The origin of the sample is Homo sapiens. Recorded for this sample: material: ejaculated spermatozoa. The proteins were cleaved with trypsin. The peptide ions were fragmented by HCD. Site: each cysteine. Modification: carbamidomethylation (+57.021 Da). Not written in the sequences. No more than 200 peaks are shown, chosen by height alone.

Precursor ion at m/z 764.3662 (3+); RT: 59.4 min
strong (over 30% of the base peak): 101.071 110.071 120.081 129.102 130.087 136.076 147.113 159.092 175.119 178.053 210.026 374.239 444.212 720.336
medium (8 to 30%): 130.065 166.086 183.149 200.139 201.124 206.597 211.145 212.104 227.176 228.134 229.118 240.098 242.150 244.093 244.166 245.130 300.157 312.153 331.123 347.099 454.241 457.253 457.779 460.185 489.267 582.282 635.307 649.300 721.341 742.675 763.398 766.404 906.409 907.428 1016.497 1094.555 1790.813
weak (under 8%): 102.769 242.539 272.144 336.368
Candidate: LSQDILCDALQQWACN(+0.98)NIK - strong
Mods: deamidation on N16; Precursor error: +2.0 ppm; Intensity explained: 40%; Protein match: Small membrane A-kinase anchor protein (C2orf88, Q9BSF0); Precursor neutral mass: 2290.077 Da; Order not fixed by the main ion series: L1-S2, Q3-D4, I5-Q12, N17-I18
Interpreted peaks: 101.071 is immonium Q, 129.102 is y1-H2O, 130.087 is y1-NH3, 147.113 is y1, 159.092 is immonium W, 201.124 is b2, 300.157 is internal-DAL, 312.153 is b3-NH3, 331.123 is internal-SQD, 374.239 is y3, 444.212 is b4, 460.185 is internal-LCDA, 489.267 is y4, 649.300 is y5, 720.336 is y6, 721.341 is y6 isotope, 906.409 is y7